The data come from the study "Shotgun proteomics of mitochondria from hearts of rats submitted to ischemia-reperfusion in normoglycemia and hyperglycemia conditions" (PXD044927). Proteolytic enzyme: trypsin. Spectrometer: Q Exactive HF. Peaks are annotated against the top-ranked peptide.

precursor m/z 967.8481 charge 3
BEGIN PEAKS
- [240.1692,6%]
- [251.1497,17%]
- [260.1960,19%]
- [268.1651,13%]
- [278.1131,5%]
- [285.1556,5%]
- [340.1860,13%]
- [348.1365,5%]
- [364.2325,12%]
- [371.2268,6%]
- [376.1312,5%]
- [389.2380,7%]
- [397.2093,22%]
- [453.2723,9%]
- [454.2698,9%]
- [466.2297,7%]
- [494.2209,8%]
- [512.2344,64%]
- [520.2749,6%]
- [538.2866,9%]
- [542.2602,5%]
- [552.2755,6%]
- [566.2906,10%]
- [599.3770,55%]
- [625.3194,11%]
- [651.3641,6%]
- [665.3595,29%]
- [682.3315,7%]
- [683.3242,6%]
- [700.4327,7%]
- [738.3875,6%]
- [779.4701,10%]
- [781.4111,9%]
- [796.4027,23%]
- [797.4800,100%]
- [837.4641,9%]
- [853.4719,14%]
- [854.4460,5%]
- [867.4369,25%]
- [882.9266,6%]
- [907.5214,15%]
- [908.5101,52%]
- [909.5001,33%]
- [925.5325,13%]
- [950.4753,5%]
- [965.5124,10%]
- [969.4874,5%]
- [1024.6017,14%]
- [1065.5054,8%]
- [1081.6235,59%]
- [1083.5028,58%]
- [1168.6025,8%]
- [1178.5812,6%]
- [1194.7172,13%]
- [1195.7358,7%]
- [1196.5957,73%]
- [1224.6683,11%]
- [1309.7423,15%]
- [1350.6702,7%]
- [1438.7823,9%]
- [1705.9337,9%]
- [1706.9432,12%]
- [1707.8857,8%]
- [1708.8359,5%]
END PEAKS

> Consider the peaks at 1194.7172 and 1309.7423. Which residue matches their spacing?
The spacing of 115.0251 matches aspartate (D), whose residue mass is 115.0269.

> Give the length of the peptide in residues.
Peptide length = 27 residues.

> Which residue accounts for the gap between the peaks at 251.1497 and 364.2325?
The spacing comes out at 113.0828. That corresponds to leucine or isoleucine (L/I), residue mass 113.0841.

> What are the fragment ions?
y2+ +LK: 260.1960
y3+ +E: 389.2380
y5+ +PL: 599.3770
y7+ +PT: 797.4800
y8+ +Q: 925.5325
y9+ +V: 1024.6017
y10+ +G: 1081.6235
y11+ +L: 1194.7172
y12+ +D: 1309.7423
y13+ +E: 1438.7823
y16+ +PGL: 1705.9337
y16++: 853.4719
b2+ +IH: 251.1497
b3+ +I: 364.2325
b5+ +SD: 566.2906
b6+ +V: 665.3595
b7+ +M: 796.4027
b8+ +A: 867.4369
b10+ +TD: 1083.5028
b10++: 542.2602
b11+ +L: 1196.5957
b13+ +PG: 1350.6702
y3-H2O+: 371.2268
y7-H2O+: 779.4701
y8-H2O+: 907.5214
y8-NH3+: 908.5101
y8-H2O++: 454.2698
b9-H2O+: 950.4753
b10-H2O+: 1065.5054
b11-H2O+: 1178.5812
a11+: 1168.6025
int LPG: 268.1651
int GVQ: 285.1556
int PLE: 340.1860
int PGLE: 397.2093
int PLEL: 453.2723
int PGLED: 512.2344
int PTPLE: 538.2866
int PGLEDL: 625.3194
y16+ isotope: 1706.9432

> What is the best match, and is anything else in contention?
IHISDVMATDLPGLEDLGVQPTPLELK [0.99]

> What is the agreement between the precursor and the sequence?
m/z calculated: 967.8474. Resulting error: +0.7 ppm.

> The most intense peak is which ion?
At m/z 797.4800: y7+, corresponding to the last 7 residues (PTPLELK), charge 1+.

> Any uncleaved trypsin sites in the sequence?
None.